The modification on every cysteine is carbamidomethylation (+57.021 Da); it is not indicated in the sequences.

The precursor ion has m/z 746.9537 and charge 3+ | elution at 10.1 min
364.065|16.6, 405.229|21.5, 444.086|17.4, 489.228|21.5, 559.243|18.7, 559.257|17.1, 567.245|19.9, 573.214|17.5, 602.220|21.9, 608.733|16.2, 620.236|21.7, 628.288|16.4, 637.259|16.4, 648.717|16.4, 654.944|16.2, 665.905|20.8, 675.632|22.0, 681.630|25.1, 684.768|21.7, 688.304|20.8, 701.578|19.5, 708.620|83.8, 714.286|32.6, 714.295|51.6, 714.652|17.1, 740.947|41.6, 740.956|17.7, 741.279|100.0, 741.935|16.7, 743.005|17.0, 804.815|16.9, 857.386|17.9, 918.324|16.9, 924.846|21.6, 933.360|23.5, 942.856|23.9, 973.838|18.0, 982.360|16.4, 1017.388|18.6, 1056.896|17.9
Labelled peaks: b15++ = 924.846, b16++ +D = 982.360, y5-H2O = 559.243, y12-H3PO4++ = 684.768, y15-H2O++ = 918.324, y16-H3PO4++ = 942.856, b16-H3PO4++ = 933.360, b16-NH3++ = 973.838, precursor-H3PO4+++ = 714.295, precursor-H2O+++ = 740.947, precursor-NH3+++ = 741.279
Peptide matches:
- QKEEEEAT[Phospho]AS[Phospho]ERNDADEK 60%
Observed mass: 2237.839 Da

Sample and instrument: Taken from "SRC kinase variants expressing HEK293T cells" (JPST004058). The sample analysed here came from Homo sapiens. Conditions of this sample: strain: HEK293T; material: cell lysate; extract: TiO2 phosphopeptide enrichment. Proteolysis: trypsin.